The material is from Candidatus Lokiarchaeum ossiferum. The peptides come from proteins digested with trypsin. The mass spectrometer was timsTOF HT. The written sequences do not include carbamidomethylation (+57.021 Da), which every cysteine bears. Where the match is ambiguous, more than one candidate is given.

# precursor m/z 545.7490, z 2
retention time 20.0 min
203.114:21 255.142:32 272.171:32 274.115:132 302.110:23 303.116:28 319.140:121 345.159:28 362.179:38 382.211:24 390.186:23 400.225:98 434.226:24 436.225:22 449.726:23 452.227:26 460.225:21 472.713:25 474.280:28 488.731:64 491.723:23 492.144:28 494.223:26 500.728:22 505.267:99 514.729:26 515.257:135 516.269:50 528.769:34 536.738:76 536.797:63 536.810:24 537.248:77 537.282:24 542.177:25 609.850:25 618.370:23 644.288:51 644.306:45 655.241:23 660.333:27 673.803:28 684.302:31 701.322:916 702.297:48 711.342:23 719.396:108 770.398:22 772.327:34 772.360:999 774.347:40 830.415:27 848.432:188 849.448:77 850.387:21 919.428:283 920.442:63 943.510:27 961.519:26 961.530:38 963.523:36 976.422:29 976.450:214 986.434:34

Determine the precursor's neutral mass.
It is 1089.483 Da, since (m/z − 1.00728) × 2 gives that value.

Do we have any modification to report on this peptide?
No, nothing to report.

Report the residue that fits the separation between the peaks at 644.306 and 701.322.
That is a gap of 57.016, so it matches glycine (G) (residue mass 57.021).

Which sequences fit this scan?
NGFAGEDQPR - confident, 99%

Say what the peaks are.
| m/z | ion |
|---|---|
| 255.142 | y(2)-17 |
| 272.171 | y(2) |
| 302.110 | b(3)-17 |
| 319.140 | b(3) |
| 400.225 | y(3) |
| 460.225 | y(8)^2+ |
| 488.731 | y(9)^2+ |
| 515.257 | y(4) |
| 536.738 | prec-18^2+ |
| 644.306 | y(5) |
| 684.302 | y(6)-17 |
| 701.322 | y(6) |
| 772.360 | y(7) |
| 919.428 | y(8) |
| 976.450 | y(9) |
Probably mixed in: KIETIASAEK/2 at m/z 545.31, with y(4) 434.226, y(7) 719.396, y(8) 848.432, b(9) 943.510, y(9) 961.519